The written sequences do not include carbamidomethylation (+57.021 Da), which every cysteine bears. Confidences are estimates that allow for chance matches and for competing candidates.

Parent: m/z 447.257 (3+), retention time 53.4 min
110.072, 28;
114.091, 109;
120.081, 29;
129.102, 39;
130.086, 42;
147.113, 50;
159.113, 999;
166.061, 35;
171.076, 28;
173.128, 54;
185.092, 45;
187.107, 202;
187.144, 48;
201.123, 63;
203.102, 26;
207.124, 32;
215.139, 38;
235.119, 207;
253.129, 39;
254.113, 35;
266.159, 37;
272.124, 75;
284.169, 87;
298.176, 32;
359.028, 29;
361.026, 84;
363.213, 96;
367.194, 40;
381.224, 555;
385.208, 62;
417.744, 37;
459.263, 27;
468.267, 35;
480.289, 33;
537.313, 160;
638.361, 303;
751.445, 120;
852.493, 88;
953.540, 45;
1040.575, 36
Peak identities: Imm-H (110.072); y1-H2O (129.102); y1-NH3 (130.086); y1 (147.113); a2 (159.113); internal LS-CO (173.128); internal TT-H2O (185.092); b2 (187.107); internal TL-CO (187.144); internal LS (201.123); internal TT (203.102); internal PH-CO (207.124); internal TL (215.139); internal PH (235.119); y2-H2O (266.159); y2 (284.169); y3-H2O (363.213); y3 (381.224); y8-H2O++ (417.744); y9-H2O++ (468.267); y4 (480.289); y5 (537.313); y6 (638.361); y7 (751.445); y8 (852.493); y9 (953.540); y10 (1040.575)
Assignment: SVLSTTLTGVPHK, probability 0.99
Modified residues: none
Share of listed intensity explained: 85%
Backbone bonds with an ion: 11 of 12
Organism: Segatella baroniae

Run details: This one is from Segatella baroniae B14. Sample details: strain: B14; material: cells; medium: M2-B. Peptides were produced with trypsin as the protease. Data were collected with HCD fragmentation on Q Exactive HF.